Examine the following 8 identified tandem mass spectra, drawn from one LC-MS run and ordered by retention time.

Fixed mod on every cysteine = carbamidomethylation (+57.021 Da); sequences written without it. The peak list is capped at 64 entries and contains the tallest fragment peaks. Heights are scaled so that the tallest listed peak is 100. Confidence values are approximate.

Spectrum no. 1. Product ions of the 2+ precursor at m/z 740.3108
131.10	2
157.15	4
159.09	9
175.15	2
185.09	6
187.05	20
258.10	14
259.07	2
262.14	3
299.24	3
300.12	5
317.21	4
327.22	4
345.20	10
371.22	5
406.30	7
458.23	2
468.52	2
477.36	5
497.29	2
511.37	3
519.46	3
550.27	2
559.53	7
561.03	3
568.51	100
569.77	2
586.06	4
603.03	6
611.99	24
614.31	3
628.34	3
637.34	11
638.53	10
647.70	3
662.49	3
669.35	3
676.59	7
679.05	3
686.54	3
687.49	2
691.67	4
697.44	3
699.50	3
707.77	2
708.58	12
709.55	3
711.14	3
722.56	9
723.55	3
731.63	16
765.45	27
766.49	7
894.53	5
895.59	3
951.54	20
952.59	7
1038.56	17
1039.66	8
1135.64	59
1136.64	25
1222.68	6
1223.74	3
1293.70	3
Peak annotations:
| m/z | ion |
|---|---|
| 175.15 | y(1) +R |
| 262.14 | y(2) +S |
| 406.30 | y(4) +GS |
| 477.36 | y(5) +A |
| 637.34 | y(6) +C |
| 708.58 | y(7) +A |
| 765.45 | y(8) +G |
| 894.53 | y(9) +E |
| 951.54 | y(10) +G |
| 1038.56 | y(11) +S |
| 1135.64 | y(12) +P |
| 568.51 | y(12)++ |
| 1222.68 | y(13) +S |
| 611.99 | y(13)++ |
| 1293.70 | y(14) +A |
| 187.05 | b(2) +GE |
| 258.10 | b(3) +A |
| 345.20 | b(4) +S |
| 157.15 | y(1)-H2O |
| 327.22 | b(4)-H2O |
| 511.37 | b(6)-H2O |
| 697.44 | b(8)-H2O |
| 159.09 | a(2) |
| 317.21 | a(4) |
| 731.63 | precursor-H2O++ |
| 709.55 | y(7) M+1 |
| 766.49 | y(8) M+1 |
| 895.59 | y(9) M+1 |
| 952.59 | y(10) M+1 |
| 1039.66 | y(11) M+1 |
| 1136.64 | y(12) M+1 |
| 1223.74 | y(13) M+1 |
Candidate: GEASPSGEGACAGSSR 0.99
PTMs: only the fixed ones | Molecular formula: C55H90N20O26S

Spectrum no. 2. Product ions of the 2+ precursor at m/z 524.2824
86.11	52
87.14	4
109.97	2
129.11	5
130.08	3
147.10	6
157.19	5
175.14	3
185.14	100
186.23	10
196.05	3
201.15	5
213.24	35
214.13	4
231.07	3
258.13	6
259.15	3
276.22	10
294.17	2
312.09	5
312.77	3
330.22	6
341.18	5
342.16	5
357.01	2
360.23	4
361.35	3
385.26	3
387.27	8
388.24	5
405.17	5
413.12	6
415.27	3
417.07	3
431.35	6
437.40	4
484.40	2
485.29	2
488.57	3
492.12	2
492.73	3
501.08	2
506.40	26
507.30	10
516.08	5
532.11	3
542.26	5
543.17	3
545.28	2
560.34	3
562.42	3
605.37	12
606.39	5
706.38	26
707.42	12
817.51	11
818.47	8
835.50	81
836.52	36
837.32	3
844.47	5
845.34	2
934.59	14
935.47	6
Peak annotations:
| m/z | ion |
|---|---|
| 147.10 | y(1) +K |
| 276.22 | y(2) +E |
| 405.17 | y(3) +E |
| 506.40 | y(4) +T |
| 605.37 | y(5) +V |
| 706.38 | y(6) +T |
| 835.50 | y(7) +E |
| 934.59 | y(8) +V |
| 213.24 | b(2) +LV |
| 387.27 | y(3)-H2O |
| 817.51 | y(7)-H2O |
| 185.14 | a(2) |
| 507.30 | y(4) M+1 |
| 606.39 | y(5) M+1 |
| 707.42 | y(6) M+1 |
| 836.52 | y(7) M+1 |
| 935.47 | y(8) M+1 |
Candidate: LVETVTEEK 0.99
PTMs: none | Molecular formula: C45H78N10O18

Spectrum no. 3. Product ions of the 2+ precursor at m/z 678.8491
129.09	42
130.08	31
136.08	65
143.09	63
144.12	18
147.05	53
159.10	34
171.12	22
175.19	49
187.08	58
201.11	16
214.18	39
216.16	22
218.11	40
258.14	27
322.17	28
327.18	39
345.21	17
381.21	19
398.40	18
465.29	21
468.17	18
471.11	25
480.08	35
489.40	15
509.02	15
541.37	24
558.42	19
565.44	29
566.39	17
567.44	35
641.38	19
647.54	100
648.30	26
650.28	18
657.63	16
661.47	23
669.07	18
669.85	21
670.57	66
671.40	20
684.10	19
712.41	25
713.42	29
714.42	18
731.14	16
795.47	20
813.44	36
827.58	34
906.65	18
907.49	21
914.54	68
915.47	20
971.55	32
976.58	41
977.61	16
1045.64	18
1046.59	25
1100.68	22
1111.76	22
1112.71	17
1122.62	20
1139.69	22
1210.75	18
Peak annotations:
| m/z | ion |
|---|---|
| 147.05 | y(1) +K |
| 218.11 | y(2) +A |
| 381.21 | y(3) +Y |
| 565.44 | y(11)++ |
| 471.11 | b(5) |
| 641.38 | b(7) +AV |
| 712.41 | b(8) +A |
| 813.44 | b(9) +T |
| 976.58 | b(10) +Y |
| 1139.69 | b(11) +Y |
| 1210.75 | b(12) +A |
| 201.11 | y(2)-NH3 |
| 795.47 | b(9)-H2O |
| 1122.62 | b(11)-NH3 |
| 129.09 | a(1) |
| 669.85 | precursor-H2O++ |
| 136.08 | imm(Y) |
| 977.61 | b(10) M+1 |
Candidate: RAGADAVATYYAK 0.99
PTMs: none | Molecular formula: C60H93N17O19

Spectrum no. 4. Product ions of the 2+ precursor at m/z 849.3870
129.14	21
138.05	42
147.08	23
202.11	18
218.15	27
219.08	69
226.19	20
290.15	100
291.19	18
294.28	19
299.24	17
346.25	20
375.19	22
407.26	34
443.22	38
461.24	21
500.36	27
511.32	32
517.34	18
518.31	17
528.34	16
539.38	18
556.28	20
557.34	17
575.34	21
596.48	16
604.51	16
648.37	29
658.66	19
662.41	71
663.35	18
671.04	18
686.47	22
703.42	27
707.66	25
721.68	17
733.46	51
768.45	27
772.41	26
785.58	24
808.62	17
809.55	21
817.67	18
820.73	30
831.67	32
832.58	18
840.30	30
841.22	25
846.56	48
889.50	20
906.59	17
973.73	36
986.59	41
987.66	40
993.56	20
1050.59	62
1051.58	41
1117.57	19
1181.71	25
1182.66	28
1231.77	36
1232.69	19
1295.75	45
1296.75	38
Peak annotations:
| m/z | ion |
|---|---|
| 147.08 | y(1) +K |
| 218.15 | y(2) +A |
| 346.25 | y(3) +Q |
| 461.24 | y(4) +D |
| 575.34 | y(5) +N |
| 662.41 | y(6) +S |
| 733.46 | y(7) +A |
| 846.56 | y(8) +L |
| 993.56 | y(9) +M[Oxidation] |
| 1050.59 | y(10) +G |
| 1181.71 | y(11) +M |
| 1295.75 | y(12) +N |
| 219.08 | b(2) +AM[Oxidation] |
| 290.15 | b(3) +A |
| 517.34 | b(5) +LN |
| 648.37 | b(6) +M |
| 129.14 | y(1)-H2O |
| 500.36 | b(5)-NH3 |
| 840.30 | precursor-H2O++ |
| 663.35 | y(6) M+1 |
| 1051.58 | y(10) M+1 |
| 1296.75 | y(12) M+1 |
Candidate: AM[Oxidation]ALNMGM[Oxidation]LASNDQAK 0.98
PTMs: oxidation on M2 and oxidation on M8 | Molecular formula: C67H116N20O25S3

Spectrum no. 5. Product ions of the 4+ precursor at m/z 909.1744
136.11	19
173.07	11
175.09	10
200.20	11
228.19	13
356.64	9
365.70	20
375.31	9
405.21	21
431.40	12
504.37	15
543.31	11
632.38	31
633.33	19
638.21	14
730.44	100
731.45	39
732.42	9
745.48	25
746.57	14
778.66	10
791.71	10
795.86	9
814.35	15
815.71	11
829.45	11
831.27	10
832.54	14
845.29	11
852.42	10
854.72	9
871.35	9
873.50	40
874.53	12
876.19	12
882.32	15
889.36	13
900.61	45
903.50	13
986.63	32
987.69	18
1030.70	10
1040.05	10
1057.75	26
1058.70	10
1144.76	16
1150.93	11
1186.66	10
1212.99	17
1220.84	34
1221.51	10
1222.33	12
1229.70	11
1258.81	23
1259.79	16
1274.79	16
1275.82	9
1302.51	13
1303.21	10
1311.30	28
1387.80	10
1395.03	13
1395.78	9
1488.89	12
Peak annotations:
| m/z | ion |
|---|---|
| 175.09 | y(1) +R |
| 730.44 | y(7) |
| 365.70 | y(7)++ |
| 829.45 | y(8) +V |
| 900.61 | y(9) +A |
| 632.38 | y(12)++ +SYL |
| 889.36 | y(24)+++ |
| 1150.93 | b(19)++ |
| 1229.70 | b(21)++ +AS |
| 1311.30 | b(22)++ +Y |
| 1030.70 | y(19)-H2O++ |
| 852.42 | b(7)-H2O |
| 1220.84 | b(21)-H2O++ |
| 136.11 | imm(Y) |
| 731.45 | y(7) M+1 |
Candidate: QIHEQSM[Oxidation]VDTLEETNERDQASYLAVPGTDANR 0.90
PTMs: oxidation on M7 | Molecular formula: C149H237N45O59S

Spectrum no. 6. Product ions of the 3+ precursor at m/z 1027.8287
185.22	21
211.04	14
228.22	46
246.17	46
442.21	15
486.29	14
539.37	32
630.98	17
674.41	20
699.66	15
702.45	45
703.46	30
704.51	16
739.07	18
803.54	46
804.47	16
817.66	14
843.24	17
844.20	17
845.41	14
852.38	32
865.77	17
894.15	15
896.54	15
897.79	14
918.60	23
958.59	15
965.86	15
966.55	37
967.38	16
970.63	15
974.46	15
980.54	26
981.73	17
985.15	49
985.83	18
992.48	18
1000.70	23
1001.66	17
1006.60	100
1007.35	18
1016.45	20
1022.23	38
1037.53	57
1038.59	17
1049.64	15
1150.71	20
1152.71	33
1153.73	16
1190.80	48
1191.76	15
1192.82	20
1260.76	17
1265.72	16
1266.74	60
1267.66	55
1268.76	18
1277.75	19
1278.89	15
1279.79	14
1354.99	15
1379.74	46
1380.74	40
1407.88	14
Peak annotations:
| m/z | ion |
|---|---|
| 246.17 | y(2) +AR |
| 674.41 | y(6) |
| 803.54 | y(7) +E |
| 966.55 | y(8) +Y |
| 1037.53 | y(9) +A |
| 1152.71 | y(10) +D |
| 1266.74 | y(11) +N |
| 1379.74 | y(12) +L |
| 228.22 | b(2) +VQ |
| 486.29 | b(4) +EE |
| 630.98 | b(10)++ |
| 852.38 | b(14)++ |
| 965.86 | b(16)++ +LN |
| 843.24 | b(14)-H2O++ |
| 1049.64 | b(18)-H2O++ |
| 1022.23 | precursor-H2O+++ |
| 804.47 | y(7) M+1 |
| 967.38 | y(8) M+1 |
| 1038.59 | y(9) M+1 |
| 1153.73 | y(10) M+1 |
| 1267.66 | y(11) M+1 |
| 1380.74 | y(12) M+1 |
Candidate: VQEEKEM[Oxidation]KELLNSQLNDAYEELADAR 0.90
PTMs: oxidation on M7 | Molecular formula: C129H209N35O50S

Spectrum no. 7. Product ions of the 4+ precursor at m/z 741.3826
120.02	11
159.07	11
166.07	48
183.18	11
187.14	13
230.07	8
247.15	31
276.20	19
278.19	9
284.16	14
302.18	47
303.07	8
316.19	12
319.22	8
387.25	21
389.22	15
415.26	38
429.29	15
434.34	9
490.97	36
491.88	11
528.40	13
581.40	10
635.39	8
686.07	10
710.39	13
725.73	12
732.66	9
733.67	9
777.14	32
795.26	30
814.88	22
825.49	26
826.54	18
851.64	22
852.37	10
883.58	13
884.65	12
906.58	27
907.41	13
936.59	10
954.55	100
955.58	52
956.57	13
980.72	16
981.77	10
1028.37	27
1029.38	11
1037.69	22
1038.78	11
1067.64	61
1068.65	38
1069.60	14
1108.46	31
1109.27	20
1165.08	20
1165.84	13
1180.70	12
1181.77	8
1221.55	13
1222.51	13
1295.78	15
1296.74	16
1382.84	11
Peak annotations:
| m/z | ion |
|---|---|
| 319.22 | y(3) +TAK |
| 883.58 | y(9) |
| 980.72 | y(10) +P |
| 490.97 | y(10)++ |
| 1037.69 | y(11) +G |
| 795.26 | y(16)++ |
| 1028.37 | y(21)++ |
| 686.07 | y(21)+++ |
| 1108.46 | y(22)++ +C |
| 1165.08 | y(23)++ +L |
| 777.14 | y(23)+++ |
| 1221.55 | y(24)++ +L |
| 814.88 | y(24)+++ |
| 247.15 | b(2) +VM[Oxidation] |
| 635.39 | b(5) +FQL |
| 302.18 | y(3)-NH3 |
| 954.55 | b(17)-H2O++ |
| 120.02 | imm(F) |
| 981.77 | y(10) M+1 |
| 1038.78 | y(11) M+1 |
Candidate: VM[Oxidation]FQLLCGGSQHPFGHLGPPASPLVTAK 0.90
PTMs: oxidation on M2 | Molecular formula: C134H208N36O36S2

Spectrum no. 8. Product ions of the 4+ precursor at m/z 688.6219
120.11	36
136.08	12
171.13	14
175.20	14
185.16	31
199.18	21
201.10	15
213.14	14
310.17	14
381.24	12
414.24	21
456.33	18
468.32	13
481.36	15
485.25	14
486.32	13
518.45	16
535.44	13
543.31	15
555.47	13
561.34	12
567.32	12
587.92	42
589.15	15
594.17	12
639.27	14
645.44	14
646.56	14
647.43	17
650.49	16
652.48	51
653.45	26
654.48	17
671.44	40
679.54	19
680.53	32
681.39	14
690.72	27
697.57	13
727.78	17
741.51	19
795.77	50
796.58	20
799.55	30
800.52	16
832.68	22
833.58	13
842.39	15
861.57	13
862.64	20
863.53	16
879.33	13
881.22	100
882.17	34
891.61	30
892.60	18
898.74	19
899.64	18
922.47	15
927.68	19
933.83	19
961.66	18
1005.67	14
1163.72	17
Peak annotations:
| m/z | ion |
|---|---|
| 175.20 | y(1) +R |
| 456.33 | y(4) +PIA |
| 555.47 | y(5) +V |
| 652.48 | y(6) +P |
| 799.55 | y(7) +F |
| 898.74 | y(8) +V |
| 927.68 | b(22)++ |
| 310.17 | b(3)-H2O |
| 381.24 | b(4)-H2O |
| 468.32 | b(5)-H2O |
| 201.10 | a(2) |
| 741.51 | y(15)++ or b(18)++ |
| 120.11 | imm(F) |
| 653.45 | y(6) M+1 |
| 800.52 | y(7) M+1 |
Candidate: EVVASPVASASGAGSPGGATSLVFPVPIAR 0.90
PTMs: none | Molecular formula: C122H199N33O39

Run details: Organism: Toxoplasma gondii. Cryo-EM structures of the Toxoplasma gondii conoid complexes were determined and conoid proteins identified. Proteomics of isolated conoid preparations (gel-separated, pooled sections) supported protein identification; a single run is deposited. For digestion, trypsin was used. The data come from Orbitrap Eclipse. The fragment scans are low resolution (about ±0.5 m/z).